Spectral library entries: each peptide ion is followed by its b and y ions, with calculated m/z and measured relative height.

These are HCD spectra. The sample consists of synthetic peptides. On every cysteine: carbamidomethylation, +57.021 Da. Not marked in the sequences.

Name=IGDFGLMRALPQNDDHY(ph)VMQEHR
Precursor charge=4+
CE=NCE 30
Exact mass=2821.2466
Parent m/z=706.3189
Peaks
171.113, 9 = b2
175.119, 8 = y1
286.140, 12 = b3
312.178, 9 = y2
441.220, 2 = y3
481.250, 2 = b9^2+
569.279, 3 = y4
583.566, 3 = y13^3+
590.242, 6 = y8^2+
647.755, 6 = y9^2+
700.320, 5 = y5
705.269, 2 = y10^2+
708.319, 1 = b18^3+
740.654, 5 = y17^3+
762.290, 5 = y11^2+
778.349, 4 = y18^3+
797.356, 22 = y19^3+
846.379, 25 = y20^3+
874.846, 26 = y13^2+
884.721, 31 = y21^3+
903.728, 100 = y22^3+
931.388, 2 = y14^2+
961.492, 14 = b9
1042.418, 5 = y7
1074.576, 2 = b10
1110.477, 1 = y17^2+
$$$$

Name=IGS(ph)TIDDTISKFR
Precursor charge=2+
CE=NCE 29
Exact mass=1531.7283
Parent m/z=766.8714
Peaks
171.113, 5 = b2
175.119, 18 = y1
322.187, 21 = y2
338.111, 9 = b3
450.282, 11 = y3
537.314, 31 = y4
547.796, 6 = y9^2+
598.320, 39 = y10^2+
650.398, 16 = y5
667.270, 12 = b6
681.819, 12 = y11^2+
710.329, 8 = y12^2+
751.446, 42 = y6
782.297, 5 = b7
866.473, 51 = y7
981.500, 100 = y8
1094.584, 37 = y9
1195.632, 18 = y10
$$$$

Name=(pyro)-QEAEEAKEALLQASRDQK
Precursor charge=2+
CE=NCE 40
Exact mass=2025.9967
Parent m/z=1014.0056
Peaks
147.113, 3 = y1
241.082, 33 = b2
275.171, 7 = y2
312.119, 100 = b3
390.198, 7 = y3
441.162, 48 = b4
546.299, 6 = y4
565.320, 1 = y10^2+
570.204, 20 = b5
598.296, 3 = b11^2+
629.841, 1 = y11^2+
633.331, 15 = y5
641.241, 7 = b6
693.889, 2 = y12^2+
704.369, 31 = y6
729.407, 1 = y13^2+
832.427, 32 = y7
876.924, 2 = b16^2+
898.379, 14 = b8
945.511, 39 = y8
969.416, 6 = b9
1058.595, 29 = y9
1082.500, 1 = b10
1129.632, 47 = y10
1258.675, 56 = y11
1386.770, 21 = y12
1457.807, 12 = y13
1586.850, 4 = y14
1752.840, 1 = b16
$$$$

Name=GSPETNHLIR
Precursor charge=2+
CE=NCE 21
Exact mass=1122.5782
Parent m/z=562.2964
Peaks
145.061, 1 = b2
175.119, 3 = y1
288.203, 2 = y2
371.156, 2 = b4
401.287, 2 = y3
490.270, 100 = y8^2+
533.786, 2 = y9^2+
538.346, 2 = y4
652.389, 3 = y5
753.437, 5 = y6
836.390, 1 = b8
882.479, 2 = y7
949.474, 3 = b9
979.532, 4 = y8
$$$$

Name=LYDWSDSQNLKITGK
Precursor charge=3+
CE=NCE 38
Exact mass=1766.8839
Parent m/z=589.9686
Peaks
147.113, 38 = y1
204.134, 71 = y2
277.155, 29 = b2
305.182, 100 = y3
392.182, 19 = b3
418.266, 52 = y4
494.793, 13 = y9^2+
546.361, 44 = y5
552.306, 6 = y10^2+
595.822, 17 = y11^2+
659.445, 19 = y6
688.862, 6 = y12^2+
746.376, 12 = y13^2+
773.488, 29 = y7
901.547, 8 = y8
988.579, 21 = y9
1103.605, 13 = y10
1190.638, 29 = y11
$$$$

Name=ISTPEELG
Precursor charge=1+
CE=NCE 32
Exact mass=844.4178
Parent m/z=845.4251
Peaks
189.123, 5 = y2
318.166, 10 = y3
447.209, 4 = y4
544.261, 100 = y5
645.309, 19 = y6
657.309, 8 = b6
$$$$

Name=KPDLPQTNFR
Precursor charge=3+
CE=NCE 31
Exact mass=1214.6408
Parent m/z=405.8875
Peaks
175.119, 24 = y1
226.155, 11 = b2
276.163, 2 = b5^2+
322.187, 21 = y2
341.182, 14 = b3
381.698, 2 = y6^2+
436.230, 45 = y3
438.240, 5 = y7^2+
454.266, 100 = b4
537.278, 65 = y4
551.319, 9 = b5
665.337, 11 = y5
762.389, 3 = y6
$$$$

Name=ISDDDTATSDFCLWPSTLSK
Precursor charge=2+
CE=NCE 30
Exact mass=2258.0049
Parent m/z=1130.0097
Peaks
147.113, 2 = y1
201.123, 3 = b2
234.145, 6 = y2
316.150, 1 = b3
347.229, 4 = y3
431.177, 3 = b4
448.277, 4 = y4
535.309, 4 = y5
546.204, 4 = b5
632.361, 100 = y6
647.252, 3 = b6
718.289, 4 = b7
818.441, 22 = y7
931.525, 5 = y8
1021.396, 2 = b10
1091.555, 6 = y9
1168.464, 1 = b11
1238.624, 6 = y10
1328.495, 1 = b12
1353.651, 5 = y11
1440.683, 9 = y12
1541.730, 10 = y13
1612.768, 4 = y14
1713.815, 1 = y15
$$$$

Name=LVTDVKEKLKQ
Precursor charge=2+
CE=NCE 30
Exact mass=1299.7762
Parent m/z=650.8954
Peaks
147.076, 68 = y1
213.160, 51 = b2
275.171, 24 = y2
314.207, 8 = b3
387.248, 3 = y6^2+
388.255, 6 = y3
429.234, 19 = b4
436.782, 17 = y7^2+
494.295, 7 = y8^2+
516.350, 7 = y4
528.303, 10 = b5
544.819, 100 = y9^2+
577.861, 61 = b10^2+
594.353, 26 = y10^2+
645.393, 18 = y5
773.488, 29 = y6
785.440, 8 = b7
872.556, 20 = y7
913.535, 9 = b8
987.583, 17 = y8
1026.619, 24 = b9
1088.631, 49 = y9
$$$$

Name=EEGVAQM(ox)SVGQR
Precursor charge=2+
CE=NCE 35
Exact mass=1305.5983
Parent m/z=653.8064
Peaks
175.119, 47 = y1
259.092, 37 = b2
303.178, 15 = y2
316.114, 78 = b3
360.199, 100 = y3
411.200, 5 = y7^2+
415.182, 12 = b4
446.719, 7 = y8^2+
459.267, 25 = y4
486.219, 7 = b5
546.299, 72 = y5
693.335, 47 = y6
821.393, 43 = y7
892.431, 68 = y8
1048.520, 9 = y10
$$$$

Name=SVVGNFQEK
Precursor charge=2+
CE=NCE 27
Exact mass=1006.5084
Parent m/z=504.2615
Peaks
147.113, 2 = y1
187.108, 58 = b2
276.155, 2 = y2
286.176, 7 = b3
404.214, 3 = y3
411.211, 33 = y7^2+
551.282, 6 = y4
665.325, 10 = y5
722.347, 68 = y6
821.415, 100 = y7
$$$$

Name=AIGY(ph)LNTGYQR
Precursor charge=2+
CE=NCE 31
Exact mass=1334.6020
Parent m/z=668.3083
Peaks
175.119, 10 = y1
185.128, 24 = b2
242.150, 15 = b3
303.178, 10 = y2
466.241, 8 = y3
485.180, 19 = b4
523.262, 30 = y4
576.248, 5 = y9^2+
598.264, 4 = b5
624.310, 29 = y5
632.790, 8 = y10^2+
712.307, 1 = b6
738.353, 54 = y6
851.437, 46 = y7
1094.467, 13 = y8
1151.488, 100 = y9
$$$$

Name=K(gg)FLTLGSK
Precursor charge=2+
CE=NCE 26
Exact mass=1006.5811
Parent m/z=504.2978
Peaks
147.113, 10 = y1
234.145, 8 = y2
291.166, 28 = y3
390.214, 23 = b2
404.250, 20 = y4
503.298, 26 = b3
505.298, 49 = y5
604.345, 7 = b4
618.382, 100 = y6
717.429, 13 = b5
765.451, 41 = y7
774.451, 5 = b6
861.483, 6 = b7
$$$$